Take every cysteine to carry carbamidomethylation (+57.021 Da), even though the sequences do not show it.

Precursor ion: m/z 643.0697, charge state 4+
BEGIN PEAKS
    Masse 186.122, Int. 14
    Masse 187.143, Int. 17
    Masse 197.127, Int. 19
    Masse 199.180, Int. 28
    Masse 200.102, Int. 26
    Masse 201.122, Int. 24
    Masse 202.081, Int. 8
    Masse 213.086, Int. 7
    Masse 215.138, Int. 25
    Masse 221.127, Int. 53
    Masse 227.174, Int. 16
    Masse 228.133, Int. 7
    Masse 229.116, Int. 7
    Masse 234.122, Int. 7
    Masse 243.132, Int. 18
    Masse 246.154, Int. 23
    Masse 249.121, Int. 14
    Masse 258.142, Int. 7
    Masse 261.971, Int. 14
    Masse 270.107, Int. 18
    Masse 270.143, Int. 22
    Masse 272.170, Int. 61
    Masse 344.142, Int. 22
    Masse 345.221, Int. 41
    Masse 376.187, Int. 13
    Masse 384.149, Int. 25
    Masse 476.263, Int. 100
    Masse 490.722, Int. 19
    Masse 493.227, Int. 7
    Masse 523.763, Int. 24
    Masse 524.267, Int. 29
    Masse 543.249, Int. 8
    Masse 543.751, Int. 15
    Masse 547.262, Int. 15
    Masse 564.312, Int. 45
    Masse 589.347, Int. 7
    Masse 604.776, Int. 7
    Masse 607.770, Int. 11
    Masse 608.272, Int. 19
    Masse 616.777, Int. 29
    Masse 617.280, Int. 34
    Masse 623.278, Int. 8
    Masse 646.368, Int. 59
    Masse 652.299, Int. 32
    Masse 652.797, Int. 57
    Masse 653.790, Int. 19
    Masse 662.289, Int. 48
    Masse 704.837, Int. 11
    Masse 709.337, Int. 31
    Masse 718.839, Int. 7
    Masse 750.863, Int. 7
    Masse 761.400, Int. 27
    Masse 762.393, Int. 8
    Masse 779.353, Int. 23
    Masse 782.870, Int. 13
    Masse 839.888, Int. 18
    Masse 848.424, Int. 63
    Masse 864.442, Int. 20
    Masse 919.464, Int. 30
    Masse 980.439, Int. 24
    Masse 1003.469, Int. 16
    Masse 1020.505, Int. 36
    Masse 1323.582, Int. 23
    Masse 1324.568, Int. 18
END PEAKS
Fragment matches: 476.26: y4, 848.42: y8, 646.37: y6, 662.29: b12++, 345.22: y3, 1020.51: y10, 919.46: y9, 199.18: int(II-CO), 761.40: y7, 215.14: a2, 201.12: int(ID-CO), 980.44: b9, 246.15: y2, 1323.58: b12, 779.35: b7, 344.14: int(IDD), 490.72: b9++, 243.13: b2, 1003.47: y10-NH3, 227.17: int(II), 547.26: b10++, 623.28: b5, 202.08: int(SN), 229.12: int(ID), 604.78: b11++, 589.35: y5, 718.84: b13++, 228.13: int(NI)
Call: IENHEGVSNIDDIITASDGIMVAR
ID confidence: high
Mods: none
Monoisotopic mass: 2568.2490 Da
Precursor mass error: +0.3 ppm
Share of listed intensity explained: 49%
Cleavages seen: 17 of 23
Source protein: Pyruvate kinase (TRIADDRAFT_35480, B3RNS0)
Location: 227-250
Stretches of unproven order: I1-E2, N3-E5, G6-V7, S8-N9, A23-R24

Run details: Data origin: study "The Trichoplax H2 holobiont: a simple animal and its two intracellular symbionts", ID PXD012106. Sampled organism(s): Trichoplax sp. H2. The sample: material: whole animals. Digestion of the proteins employed trypsin. MS2 spectra: HCD, acquired on Q Exactive.